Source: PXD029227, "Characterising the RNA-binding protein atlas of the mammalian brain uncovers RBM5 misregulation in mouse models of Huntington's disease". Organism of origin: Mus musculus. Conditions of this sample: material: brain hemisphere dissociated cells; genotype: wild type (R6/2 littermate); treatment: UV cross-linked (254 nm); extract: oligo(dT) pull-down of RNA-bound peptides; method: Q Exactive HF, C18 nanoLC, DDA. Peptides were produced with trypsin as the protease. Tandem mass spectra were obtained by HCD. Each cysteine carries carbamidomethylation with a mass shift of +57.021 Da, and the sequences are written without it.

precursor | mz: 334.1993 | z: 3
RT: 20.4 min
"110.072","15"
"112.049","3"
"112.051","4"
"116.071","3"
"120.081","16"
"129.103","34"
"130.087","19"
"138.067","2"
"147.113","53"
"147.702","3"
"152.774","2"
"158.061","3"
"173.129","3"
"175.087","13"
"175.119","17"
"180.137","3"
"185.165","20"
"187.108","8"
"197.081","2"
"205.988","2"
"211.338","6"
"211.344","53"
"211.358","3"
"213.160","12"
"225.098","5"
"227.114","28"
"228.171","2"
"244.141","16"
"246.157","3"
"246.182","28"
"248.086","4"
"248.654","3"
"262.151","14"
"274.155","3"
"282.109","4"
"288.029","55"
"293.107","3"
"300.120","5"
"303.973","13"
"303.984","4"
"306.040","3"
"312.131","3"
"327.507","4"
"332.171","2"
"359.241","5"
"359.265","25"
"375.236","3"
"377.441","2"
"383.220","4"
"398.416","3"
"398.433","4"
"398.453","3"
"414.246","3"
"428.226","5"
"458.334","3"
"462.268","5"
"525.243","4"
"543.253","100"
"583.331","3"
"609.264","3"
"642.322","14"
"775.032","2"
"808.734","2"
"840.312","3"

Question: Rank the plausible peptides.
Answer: SRPSDVIVK
Certainty: near certain, 99%
Runners-up: n/a

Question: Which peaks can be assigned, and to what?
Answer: b5 (543.253), y1 (147.113), y1-H2O (129.103), b2-NH3 (227.114), y2 (246.182), y3 (359.265), VI-CO internal (185.165), y1-NH3 (130.087), b2 (244.141), b6 (642.322), VI internal (213.160), PSD internal (300.120), b4 (428.226), PSD-H2O internal (282.109), b5-H2O (525.243), y4 (458.334), y3²⁺ (180.137), y2-H2O (228.171)

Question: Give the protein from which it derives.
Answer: Astrotactin-1 (Astn1, Q61137), residues 1142 to 1150.

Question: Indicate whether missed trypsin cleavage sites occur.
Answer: Count: 0.